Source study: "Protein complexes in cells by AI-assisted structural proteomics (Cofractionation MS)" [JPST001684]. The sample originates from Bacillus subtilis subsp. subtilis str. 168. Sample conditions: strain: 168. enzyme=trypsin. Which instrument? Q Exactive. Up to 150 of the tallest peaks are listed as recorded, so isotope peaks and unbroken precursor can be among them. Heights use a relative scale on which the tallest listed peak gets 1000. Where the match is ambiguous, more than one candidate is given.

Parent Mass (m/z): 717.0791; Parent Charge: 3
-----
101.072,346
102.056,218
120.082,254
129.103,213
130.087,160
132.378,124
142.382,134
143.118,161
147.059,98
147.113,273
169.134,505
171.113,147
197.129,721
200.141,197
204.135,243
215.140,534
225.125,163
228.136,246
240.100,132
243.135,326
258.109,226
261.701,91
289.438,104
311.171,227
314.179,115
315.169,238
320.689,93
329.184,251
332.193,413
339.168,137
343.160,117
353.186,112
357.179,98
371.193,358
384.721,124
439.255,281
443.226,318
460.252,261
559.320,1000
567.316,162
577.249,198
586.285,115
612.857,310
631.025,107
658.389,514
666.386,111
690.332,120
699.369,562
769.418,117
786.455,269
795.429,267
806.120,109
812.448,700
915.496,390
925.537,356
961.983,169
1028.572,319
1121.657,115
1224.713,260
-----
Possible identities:
1. ITNIQEILPVLEQVVQQGK - 0.99
Mods: none; Monoisotopic mass: 2148.2154 Da; Precursor error: +0.0 ppm; Bonds covered: 14 of 18; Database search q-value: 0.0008; Neutral mass: 2148.215 Da
Peaks accounted for: y1+ +K at 147.113 | y2+ +G at 204.135 | y3+ +Q at 332.193 | y4+ +Q at 460.252 | y5+ +V at 559.320 | y6+ +V at 658.389 | y7+ +Q at 786.455 | y8+ +E at 915.496 | y9+ +L at 1028.572 | y11++ +PV at 612.857 | b2+ +IT at 215.140 | b3+ +N at 329.184 | b6+ +IQE at 699.369 | b7+ +I at 812.448 | b8+ +L at 925.537 | b10+ +PV at 1121.657 | y1-H2O+ at 129.103 | y1-NH3+ at 130.087 | y3-NH3+ at 315.169 | y4-NH3+ at 443.226 | y7-NH3+ at 769.418 | b2-H2O+ at 197.129 | b3-H2O+ at 311.171 | b7-NH3+ at 795.429 | NI-CO internal at 200.141 | EI-H2O internal at 225.125 | NI internal at 228.136 | QE-H2O internal at 240.100 | EI internal at 243.135 | QE internal at 258.109 | EQV-H2O internal at 339.168 | EQV internal at 357.179 | IQE internal at 371.193 | PVLE internal at 439.255 | PVLEQ internal at 567.316 | PVLEQV internal at 666.386 | immonium Q at 101.072 | immonium E at 102.056